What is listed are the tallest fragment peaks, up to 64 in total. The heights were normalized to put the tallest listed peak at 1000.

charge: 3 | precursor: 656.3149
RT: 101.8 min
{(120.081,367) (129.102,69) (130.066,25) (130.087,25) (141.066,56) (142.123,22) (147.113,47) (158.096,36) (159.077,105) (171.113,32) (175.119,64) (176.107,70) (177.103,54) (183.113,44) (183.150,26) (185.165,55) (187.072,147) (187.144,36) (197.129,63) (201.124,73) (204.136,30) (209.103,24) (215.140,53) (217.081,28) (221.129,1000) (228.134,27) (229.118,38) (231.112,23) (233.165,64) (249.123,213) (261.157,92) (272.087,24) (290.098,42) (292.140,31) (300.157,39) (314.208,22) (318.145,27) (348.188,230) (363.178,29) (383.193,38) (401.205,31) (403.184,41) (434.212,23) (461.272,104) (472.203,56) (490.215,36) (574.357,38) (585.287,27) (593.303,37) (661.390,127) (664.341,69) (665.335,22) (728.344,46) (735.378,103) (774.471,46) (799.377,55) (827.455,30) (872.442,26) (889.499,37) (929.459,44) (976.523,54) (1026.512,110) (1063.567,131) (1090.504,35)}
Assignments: 120.081 is Imm-F; 187.072 is b(2); 1026.512 is y(10)-CH4SO; 159.077 is a(2); 735.378 is y(7)-CH4SO; 664.341 is y(6)-CH4SO; 175.119 is y(1); 799.377 is y(7); 728.344 is y(6); 929.459 is y(9)-CH4SO; 300.157 is b(3); 383.193 is b(4)-H2O; 593.303 is y(5)-CH4SO; 1090.504 is y(10); 401.205 is b(4); 872.442 is y(8)-CH4SO
Proposed peptide: GEITFLDTPGHAAFTSM[Oxidation]R
Match probability: 0.90
Modifications: oxidation on M17; Elemental formula: C86H131N23O28S; Monoisotopic mass: 1965.9255 Da; Error: -1.3 ppm; Share of listed intensity explained: 27%; Backbone bonds with an ion: 7 of 17; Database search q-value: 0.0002; Protein's organism: Proteus mirabilis; Neutral mass: 1965.923 Da; Order taken from the database: G1-E2, F5-T8, P9-H11, A13-M17

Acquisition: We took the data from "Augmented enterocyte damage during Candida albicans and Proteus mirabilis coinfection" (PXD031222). The study's record names Candida albicans and Proteus mirabilis HI4320. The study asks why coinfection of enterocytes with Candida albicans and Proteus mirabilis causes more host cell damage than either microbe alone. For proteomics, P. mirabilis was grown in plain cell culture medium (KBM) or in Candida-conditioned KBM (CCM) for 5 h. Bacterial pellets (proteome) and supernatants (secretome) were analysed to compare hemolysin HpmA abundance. Recorded for this sample: strain: HI4320; medium: KBM cell culture medium; treatment: none (unconditioned medium); time: 5 h. Digestion was done with trypsin. Source instrument: Q Exactive HF.